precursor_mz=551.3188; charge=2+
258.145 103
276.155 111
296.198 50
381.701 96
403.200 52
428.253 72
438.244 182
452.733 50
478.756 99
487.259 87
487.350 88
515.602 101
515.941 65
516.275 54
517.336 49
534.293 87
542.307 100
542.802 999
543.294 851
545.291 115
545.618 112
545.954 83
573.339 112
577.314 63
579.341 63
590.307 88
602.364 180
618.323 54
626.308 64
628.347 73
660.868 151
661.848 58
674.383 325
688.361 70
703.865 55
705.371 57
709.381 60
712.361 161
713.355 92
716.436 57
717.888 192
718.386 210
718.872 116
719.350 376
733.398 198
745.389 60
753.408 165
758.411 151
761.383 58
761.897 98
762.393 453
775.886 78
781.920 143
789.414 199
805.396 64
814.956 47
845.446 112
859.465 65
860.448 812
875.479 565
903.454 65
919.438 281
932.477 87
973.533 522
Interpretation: KLADTGVLER
Match confidence: confident, 98%
Other possibilities: none in contention
PTMs: none
Monoisotopic mass: 1100.6190 Da
Cleavages seen: 5 of 9
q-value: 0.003
Organism: Myxococcus xanthus
Precursor neutral mass: 1100.623 Da
Order taken from the database: G6-R10
Fragment assignments:
258.15 internal-TGV
296.20 b_3-NH3
428.25 b_4
478.76 y_9-NH3++
542.31 prec-H2O++
542.80 prec-NH3++
573.34 y_5
674.38 y_6
789.41 y_7
860.45 y_8
973.53 y_9

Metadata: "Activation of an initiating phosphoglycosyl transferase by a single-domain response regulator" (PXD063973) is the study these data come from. The material is from Myxococcus xanthus DK 1622. Conditions of this sample: strain: DK1622 background; material: cells. Digest: trypsin. Mass spectrometer Orbitrap Exploris 480, fragmentation HCD.